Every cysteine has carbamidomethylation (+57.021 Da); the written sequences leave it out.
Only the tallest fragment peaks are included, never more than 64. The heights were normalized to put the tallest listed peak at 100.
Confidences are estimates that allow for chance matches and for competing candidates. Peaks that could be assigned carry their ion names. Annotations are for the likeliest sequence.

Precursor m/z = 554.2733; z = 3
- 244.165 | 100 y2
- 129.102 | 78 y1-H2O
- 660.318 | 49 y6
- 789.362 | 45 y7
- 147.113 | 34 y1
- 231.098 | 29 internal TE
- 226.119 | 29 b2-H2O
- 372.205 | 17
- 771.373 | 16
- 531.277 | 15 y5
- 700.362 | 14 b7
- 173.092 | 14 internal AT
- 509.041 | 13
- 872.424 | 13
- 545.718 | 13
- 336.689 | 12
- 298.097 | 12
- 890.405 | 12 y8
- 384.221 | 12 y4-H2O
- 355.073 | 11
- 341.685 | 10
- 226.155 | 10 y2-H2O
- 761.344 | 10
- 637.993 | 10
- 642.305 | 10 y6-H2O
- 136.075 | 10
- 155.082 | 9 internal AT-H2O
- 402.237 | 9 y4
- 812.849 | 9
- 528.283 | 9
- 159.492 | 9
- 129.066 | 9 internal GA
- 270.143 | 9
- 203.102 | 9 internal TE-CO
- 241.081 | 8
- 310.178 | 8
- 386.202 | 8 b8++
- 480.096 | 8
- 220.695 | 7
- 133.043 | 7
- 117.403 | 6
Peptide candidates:
#1 DKKAEGAATEEEGTPK - almost certain
Mods: none; Elemental formula: C68H113N19O29; Monoisotopic mass: 1659.7952 Da; Intensity explained: 68%; Cleavages seen: 8 of 15; Source protein: Brain acid soluble protein 1 (BASP1, P80723); Residues whose order the peaks leave open: D1-A7, G13-T14

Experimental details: In terms of species, the sample is from Homo sapiens. Sample details: material: cerebrospinal fluid. The enzyme used for digestion was trypsin. Measurements were performed with Q Exactive as the instrument. Where isotope peaks gave a fragment's charge, it was converted to its singly charged m/z.